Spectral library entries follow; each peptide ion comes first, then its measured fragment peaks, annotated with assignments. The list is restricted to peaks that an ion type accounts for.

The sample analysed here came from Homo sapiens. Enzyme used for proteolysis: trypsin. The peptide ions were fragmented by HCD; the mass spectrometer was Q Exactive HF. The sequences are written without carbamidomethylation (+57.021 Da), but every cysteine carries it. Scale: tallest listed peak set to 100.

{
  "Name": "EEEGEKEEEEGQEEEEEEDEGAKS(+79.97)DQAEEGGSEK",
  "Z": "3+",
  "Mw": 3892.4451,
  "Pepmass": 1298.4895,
  "moz": [129.102, 147.113, 259.092, 363.187, 477.231, 574.199, 606.273, 735.316, 736.799, 752.332, 792.314, 801.320, 806.353, 813.326, 831.338, 858.834, 923.355, 934.411, 960.381, 1049.439, 1089.425, 1116.920, 1118.459, 1200.456, 1216.437, 1218.466, 1265.831, 1289.513, 1292.486, 1338.503, 1403.538, 1532.581, 2292.828],
  "height": [14, 6, 6, 6, 28, 9, 20, 14, 15, 12, 12, 13, 15, 7, 11, 9, 7, 20, 10, 10, 8, 6, 19, 6, 11, 14, 100, 7, 75, 10, 10, 12, 8],
  "assignment": ["y(1)-18", "y(1)", "b(2)", "y(3)", "y(5)", "b(5)", "y(6)", "y(7)", "y(14)(2+)", "y(15)-98(2+)", "y(15)-18(2+)", "y(15)(2+)", "y(8)", "b(7)-18", "b(7)", "y(16)(2+)", "y(17)(2+)", "y(9)", "b(8)", "y(10)", "b(9)", "y(20)(2+)", "y(11)-98", "b(10)-18", "y(11)", "b(10)", "precursor-98(3+)", "y(24)-98(2+)", "precursor-18(3+)", "y(24)(2+)", "b(12)", "b(13)", "b(19)"]
}
Confidence in the match: 0.99